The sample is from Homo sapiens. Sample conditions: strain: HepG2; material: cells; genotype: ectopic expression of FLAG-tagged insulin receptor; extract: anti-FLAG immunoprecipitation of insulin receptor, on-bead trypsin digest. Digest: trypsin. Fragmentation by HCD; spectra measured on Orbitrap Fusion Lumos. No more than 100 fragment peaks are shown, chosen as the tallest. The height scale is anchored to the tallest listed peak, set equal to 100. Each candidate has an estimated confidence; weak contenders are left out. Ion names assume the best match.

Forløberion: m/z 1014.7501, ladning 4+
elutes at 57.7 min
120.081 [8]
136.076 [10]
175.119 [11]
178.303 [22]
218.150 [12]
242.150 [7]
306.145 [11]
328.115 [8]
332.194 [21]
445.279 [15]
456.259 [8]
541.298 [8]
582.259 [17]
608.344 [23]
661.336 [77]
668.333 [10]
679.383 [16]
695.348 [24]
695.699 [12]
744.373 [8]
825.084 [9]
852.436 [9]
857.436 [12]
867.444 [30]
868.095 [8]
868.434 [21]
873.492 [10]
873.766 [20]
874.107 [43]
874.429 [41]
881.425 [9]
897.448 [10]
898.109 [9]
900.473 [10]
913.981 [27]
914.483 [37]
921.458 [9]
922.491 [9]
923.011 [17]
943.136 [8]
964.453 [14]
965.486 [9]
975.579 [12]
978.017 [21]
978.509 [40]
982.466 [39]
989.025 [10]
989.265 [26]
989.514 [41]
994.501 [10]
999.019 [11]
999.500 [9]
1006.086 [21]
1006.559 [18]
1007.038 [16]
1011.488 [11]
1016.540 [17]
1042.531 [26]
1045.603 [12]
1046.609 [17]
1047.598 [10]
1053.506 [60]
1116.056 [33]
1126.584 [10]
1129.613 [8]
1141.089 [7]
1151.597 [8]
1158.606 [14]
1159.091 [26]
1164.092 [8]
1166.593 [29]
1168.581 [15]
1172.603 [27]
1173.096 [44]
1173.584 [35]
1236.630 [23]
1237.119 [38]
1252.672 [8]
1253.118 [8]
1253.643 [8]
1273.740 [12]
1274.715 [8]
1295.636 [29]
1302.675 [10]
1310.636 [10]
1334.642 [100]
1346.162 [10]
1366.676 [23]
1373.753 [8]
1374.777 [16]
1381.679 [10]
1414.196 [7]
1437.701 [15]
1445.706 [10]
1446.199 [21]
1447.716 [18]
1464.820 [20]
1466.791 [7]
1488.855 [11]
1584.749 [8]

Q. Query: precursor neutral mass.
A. 4054.971 Da, calculated as (m/z − 1.00728) × 4.

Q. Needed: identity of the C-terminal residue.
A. Residue: lysine (K).

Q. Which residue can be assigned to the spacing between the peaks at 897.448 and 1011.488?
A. The peaks are 114.040 apart, matching asparagine (N) with residue mass 114.043.

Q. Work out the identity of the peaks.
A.
y2 +AK 218.150
y3 +N 332.194
y4 +L 445.279
y5 +Y 608.344
y6 +A 679.383
y8 +GM 867.444
y9 +D 982.466
y10 +A 1053.506
y11 +I 1166.593
y12 +E 1295.636
y13 +A 1366.676
y14 +A 1437.701
y15 +M[Oxidation] 1584.749
y26++ 1446.199
b8 897.448
b9 +N 1011.488
b12++ +PGR 661.336
b16++ 857.436
b17++ +L 913.981
b18++ +Q 978.017
b19++ +E 1042.531
b19+++ 695.348
b20++ +M[Oxidation] 1116.056
b20+++ 744.373
b21++ +I 1172.603
b22++ +Q 1236.630
b23+++ +M[Oxidation] 873.766
b26++ +AAE 1445.706
y9-H2O 964.453
y24-H2O++ 1310.636
b21-NH3++ 1164.092
imm(Y) 136.076
b23+++ isotope 874.107
b17++ isotope 914.483
b21++ isotope 1173.096

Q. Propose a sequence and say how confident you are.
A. SLRPEAENNPGRPPPTLQEM[Oxidation]IQM[Oxidation]AAEIADGMAYLNAK, probability 99%

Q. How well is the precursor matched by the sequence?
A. Taking 1014.7460 as the calculated m/z, the error equals +4.0 ppm.